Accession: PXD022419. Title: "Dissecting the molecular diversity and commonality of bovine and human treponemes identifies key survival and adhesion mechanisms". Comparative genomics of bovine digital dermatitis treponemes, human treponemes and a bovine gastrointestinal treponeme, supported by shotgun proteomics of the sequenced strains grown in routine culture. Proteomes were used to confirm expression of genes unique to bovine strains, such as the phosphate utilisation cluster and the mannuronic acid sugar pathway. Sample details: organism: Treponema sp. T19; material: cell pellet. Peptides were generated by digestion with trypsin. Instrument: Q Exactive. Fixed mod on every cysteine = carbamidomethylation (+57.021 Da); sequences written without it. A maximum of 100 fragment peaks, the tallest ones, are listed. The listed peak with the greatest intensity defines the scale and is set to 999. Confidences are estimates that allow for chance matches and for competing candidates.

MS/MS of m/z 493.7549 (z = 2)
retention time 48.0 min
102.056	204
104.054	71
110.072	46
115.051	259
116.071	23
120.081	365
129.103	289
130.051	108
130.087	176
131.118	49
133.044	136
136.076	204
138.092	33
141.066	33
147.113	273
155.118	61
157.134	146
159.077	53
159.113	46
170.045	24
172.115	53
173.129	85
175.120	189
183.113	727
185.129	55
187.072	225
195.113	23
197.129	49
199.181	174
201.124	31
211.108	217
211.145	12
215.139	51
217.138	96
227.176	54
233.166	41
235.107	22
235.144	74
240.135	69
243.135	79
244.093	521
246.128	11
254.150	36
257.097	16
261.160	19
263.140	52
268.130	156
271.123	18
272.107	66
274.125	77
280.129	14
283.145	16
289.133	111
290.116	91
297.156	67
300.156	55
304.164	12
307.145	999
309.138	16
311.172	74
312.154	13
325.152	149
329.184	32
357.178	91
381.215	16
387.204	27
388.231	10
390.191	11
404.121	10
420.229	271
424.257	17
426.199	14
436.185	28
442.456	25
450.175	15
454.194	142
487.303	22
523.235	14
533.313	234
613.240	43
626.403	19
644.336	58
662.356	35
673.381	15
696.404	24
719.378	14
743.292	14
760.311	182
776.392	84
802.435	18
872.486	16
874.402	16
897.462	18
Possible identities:
1. [Gln->pyro-Glu]-QVGGELICK [0.99]
Precursor error: +5.0 ppm | Intensity explained: 68% | Bond coverage: 7 of 8 | Order taken from the database: Q1-V2
Fragment ions: [(102.056, "immonium E"), (115.051, "internal-GG"), (129.103, "y1-H2O"), (130.087, "y1-NH3"), (133.044, "immonium C(cam)"), (147.113, "y1"), (159.077, "internal-GE-CO"), (183.113, "a2"), (187.072, "internal-GE"), (199.181, "internal-LI-CO"), (211.108, "b2"), (215.139, "internal-EL-CO"), (227.176, "internal-LI"), (240.135, "a3"), (243.135, "internal-EL"), (244.093, "internal-GGE"), (246.128, "internal-IC-CO"), (268.130, "b3"), (274.125, "internal-IC"), (289.133, "y2-H2O"), (290.116, "y2-NH3"), (297.156, "a4"), (300.156, "internal-GEL"), (307.145, "y2"), (325.152, "b4"), (357.178, "internal-GGEL"), (420.229, "y3"), (426.199, "a5"), (436.185, "b5-H2O"), (454.194, "b5"), (533.313, "y4"), (662.356, "y5"), (719.378, "y6"), (776.392, "y7")]